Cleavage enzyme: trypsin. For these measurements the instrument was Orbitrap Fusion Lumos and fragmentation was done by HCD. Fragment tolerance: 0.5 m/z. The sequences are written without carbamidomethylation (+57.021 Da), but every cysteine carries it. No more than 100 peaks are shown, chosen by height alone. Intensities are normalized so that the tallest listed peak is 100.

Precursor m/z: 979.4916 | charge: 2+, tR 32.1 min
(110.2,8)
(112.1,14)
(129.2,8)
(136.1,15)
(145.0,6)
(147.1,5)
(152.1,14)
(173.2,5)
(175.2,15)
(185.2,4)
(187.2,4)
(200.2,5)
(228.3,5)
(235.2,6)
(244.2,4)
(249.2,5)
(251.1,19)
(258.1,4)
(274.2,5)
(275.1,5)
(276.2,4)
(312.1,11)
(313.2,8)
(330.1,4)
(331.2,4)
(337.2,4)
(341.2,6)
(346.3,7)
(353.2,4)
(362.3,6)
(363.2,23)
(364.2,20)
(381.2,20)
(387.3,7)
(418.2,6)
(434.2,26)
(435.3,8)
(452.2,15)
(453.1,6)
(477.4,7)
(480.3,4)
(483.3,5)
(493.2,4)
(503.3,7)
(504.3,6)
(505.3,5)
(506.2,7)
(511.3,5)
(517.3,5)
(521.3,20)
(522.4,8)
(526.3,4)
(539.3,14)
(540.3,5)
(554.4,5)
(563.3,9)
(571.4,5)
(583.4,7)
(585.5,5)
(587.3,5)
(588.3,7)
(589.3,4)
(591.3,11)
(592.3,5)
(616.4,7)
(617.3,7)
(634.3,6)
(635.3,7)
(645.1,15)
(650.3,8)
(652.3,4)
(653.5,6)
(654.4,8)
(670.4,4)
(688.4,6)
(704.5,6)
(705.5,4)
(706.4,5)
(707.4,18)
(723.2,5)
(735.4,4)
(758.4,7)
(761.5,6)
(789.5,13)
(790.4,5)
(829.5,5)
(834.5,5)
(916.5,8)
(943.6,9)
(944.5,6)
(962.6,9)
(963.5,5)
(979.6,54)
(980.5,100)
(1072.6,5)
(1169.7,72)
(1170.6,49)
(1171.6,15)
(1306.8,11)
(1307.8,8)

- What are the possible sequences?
  1. [Gln->pyro-Glu]-QPATASLHPENAGIAVNER [very high]

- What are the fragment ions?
    1169.7 y11+
  1170.6 y11+ isotope
  434.2 b5-H2O+
  363.2 b4-H2O+
  521.3 b6-H2O+
  381.2 b4+
  452.2 b5+
  175.2 y1+
  112.1 b1+
  539.3 b6+
  789.5 b8+
  1306.8 y12+
  943.6 y9+
  110.2 imm H
  1307.8 y12+ isotope
  635.3 b7-NH3+
  588.3 y5+
  758.4 y7+
  634.3 b7-H2O+
  418.2 y3+
  944.5 y9+ isotope
  761.5 a8+
  453.1 b5+ isotope
  1072.6 y10+
  571.4 y5-NH3+
  829.5 y8+
  511.3 a6+
  517.3 y4+
  540.3 b6+ isotope
  790.4 b8+ isotope
  585.5 y11++
  353.2 a4+
  652.3 b7+

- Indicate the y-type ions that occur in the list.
  y1, y3, y4, y5, y7, y8, y9, y10, y11 and y12.